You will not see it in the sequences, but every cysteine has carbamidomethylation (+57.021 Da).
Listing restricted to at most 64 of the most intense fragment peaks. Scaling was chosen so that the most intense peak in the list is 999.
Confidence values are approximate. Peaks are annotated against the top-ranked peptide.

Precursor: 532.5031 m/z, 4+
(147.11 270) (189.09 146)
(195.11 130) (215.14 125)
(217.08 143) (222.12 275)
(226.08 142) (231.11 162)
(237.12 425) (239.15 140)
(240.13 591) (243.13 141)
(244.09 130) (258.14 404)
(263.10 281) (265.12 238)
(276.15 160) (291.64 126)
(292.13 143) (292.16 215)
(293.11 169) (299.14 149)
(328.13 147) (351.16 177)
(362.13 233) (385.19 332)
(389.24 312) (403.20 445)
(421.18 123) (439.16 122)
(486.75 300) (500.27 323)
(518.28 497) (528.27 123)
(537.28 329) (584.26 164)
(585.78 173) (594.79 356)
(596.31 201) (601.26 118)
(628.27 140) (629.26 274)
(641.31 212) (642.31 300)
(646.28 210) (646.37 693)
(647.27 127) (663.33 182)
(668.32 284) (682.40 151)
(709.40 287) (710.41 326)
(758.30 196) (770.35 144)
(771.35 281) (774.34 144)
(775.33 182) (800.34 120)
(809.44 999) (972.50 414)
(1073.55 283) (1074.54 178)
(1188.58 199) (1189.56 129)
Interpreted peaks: 147.11 = y(1), 189.09 = internal-DT-CO, 215.14 = internal-EL-CO, 217.08 = internal-DT, 226.08 = internal-EN-H2O, 237.12 = internal-TY-CO, 239.15 = b(2)-H2O, 240.13 = b(2)-NH3, 243.13 = internal-EL, 244.09 = internal-EN, 258.14 = y(2)-H2O, 263.10 = internal-FD, 265.12 = internal-TY, 276.15 = y(2), 292.16 = internal-KY, 293.11 = internal-YE, 389.24 = y(3), 403.20 = b(3)-NH3, 486.75 = y(7)++, 500.27 = y(4)-H2O, 518.28 = y(4), 528.27 = y(8)-H2O++, 537.28 = y(8)++, 584.26 = internal-YYKE, 585.78 = y(9)-H2O++, 594.79 = y(9)++, 646.28 = b(5)-NH3, 646.37 = y(5), 668.32 = y(10)++, 774.34 = b(6)-H2O, 775.33 = b(6)-NH3, 809.44 = y(6), 972.50 = y(7), 1073.55 = y(8), 1188.58 = y(9)
What it could be:
#1 QKYENEFDTYYKELEK (99%)
Modifications: none | Matched intensity: 65% | Backbone bonds with an ion: 10 of 15 | Protein: LMAN1 (MEDL_54043, A0A8S3U7N4) | Position in protein: 263-278 | Protein's organism: Mytilus edulis | Neutral mass: 2125.983 Da | Residues the ladder does not order: Q1-E6

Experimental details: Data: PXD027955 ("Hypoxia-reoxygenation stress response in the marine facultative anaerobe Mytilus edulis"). Sample source (organism): Mytilus edulis. Digestion was done with trypsin. Measured on Q Exactive.